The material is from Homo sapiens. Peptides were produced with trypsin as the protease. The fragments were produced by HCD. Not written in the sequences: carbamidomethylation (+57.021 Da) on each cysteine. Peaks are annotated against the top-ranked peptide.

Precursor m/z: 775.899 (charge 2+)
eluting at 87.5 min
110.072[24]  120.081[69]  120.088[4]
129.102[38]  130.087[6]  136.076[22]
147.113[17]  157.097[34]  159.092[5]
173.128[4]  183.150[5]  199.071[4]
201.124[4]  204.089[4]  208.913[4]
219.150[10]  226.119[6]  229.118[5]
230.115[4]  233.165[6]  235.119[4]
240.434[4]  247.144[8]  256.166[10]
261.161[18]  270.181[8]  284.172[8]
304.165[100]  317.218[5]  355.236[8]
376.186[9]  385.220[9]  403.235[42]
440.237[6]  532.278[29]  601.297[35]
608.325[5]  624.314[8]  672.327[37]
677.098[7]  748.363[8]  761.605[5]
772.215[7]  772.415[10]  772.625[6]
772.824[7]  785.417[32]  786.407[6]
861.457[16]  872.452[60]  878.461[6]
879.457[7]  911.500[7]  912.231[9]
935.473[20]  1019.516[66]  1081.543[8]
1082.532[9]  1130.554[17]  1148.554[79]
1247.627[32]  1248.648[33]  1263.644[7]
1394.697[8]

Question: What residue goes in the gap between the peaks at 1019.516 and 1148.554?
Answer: Gap 129.038: glutamate (E), residue mass 129.043.

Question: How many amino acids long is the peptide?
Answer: It contains 13 residues.

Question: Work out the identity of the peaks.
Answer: 147.113 -> y1+; 284.172 -> y2+; 385.220 -> y3+; 601.297 -> y5+; 672.327 -> y6+; 785.417 -> y7+; 872.452 -> y8+; 1019.516 -> y9+; 1148.554 -> y10+; 1247.627 -> y11+; 624.314 -> y11++; 1394.697 -> y12+; 157.097 -> b1+; 304.165 -> b2+; 403.235 -> b3+; 532.278 -> b4+; 879.457 -> b7+; 130.087 -> y1-NH3+; 1130.554 -> y10-H2O+; 748.363 -> b6-H2O+; 861.457 -> b7-H2O+; 129.102 -> a1+; 173.128 -> int SI-CO; 201.124 -> int SI; 219.150 -> int FV-CO; 229.118 -> int VE; 247.144 -> int FV; 376.186 -> int FVE; 110.072 -> imm. H; 120.081 -> imm. F

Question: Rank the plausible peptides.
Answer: [Carbamyl]-IFVEFSIASETHK 99%